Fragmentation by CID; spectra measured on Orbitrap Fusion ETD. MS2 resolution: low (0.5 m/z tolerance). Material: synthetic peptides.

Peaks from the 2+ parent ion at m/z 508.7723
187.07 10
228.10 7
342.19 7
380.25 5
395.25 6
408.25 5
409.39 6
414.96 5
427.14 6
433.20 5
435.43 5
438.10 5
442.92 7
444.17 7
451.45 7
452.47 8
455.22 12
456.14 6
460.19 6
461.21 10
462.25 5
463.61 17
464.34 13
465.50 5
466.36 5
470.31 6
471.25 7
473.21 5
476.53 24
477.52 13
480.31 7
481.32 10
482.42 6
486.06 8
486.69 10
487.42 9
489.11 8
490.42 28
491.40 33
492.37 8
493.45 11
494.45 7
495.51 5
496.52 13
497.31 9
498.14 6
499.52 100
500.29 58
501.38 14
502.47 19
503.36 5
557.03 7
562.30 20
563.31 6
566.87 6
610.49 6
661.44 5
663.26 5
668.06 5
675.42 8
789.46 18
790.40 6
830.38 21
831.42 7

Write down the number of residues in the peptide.
Peptide length = 9 residues.

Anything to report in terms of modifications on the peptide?
Nope.

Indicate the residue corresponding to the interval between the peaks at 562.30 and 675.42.
The separation is 113.12, consistent with leucine or isoleucine (L/I) at residue mass 113.08.

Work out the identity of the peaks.
228.10 is b2, 342.19 is b3, 395.25 is y7^2, 455.22 is b4, 461.21 is y4, 499.52 is precursor-H2O^2, 562.30 is y5, 563.31 is y5 M+1, 675.42 is y6, 789.46 is y7, 790.40 is y7 M+1

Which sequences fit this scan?
LNNLTAENK
Certainty: near certain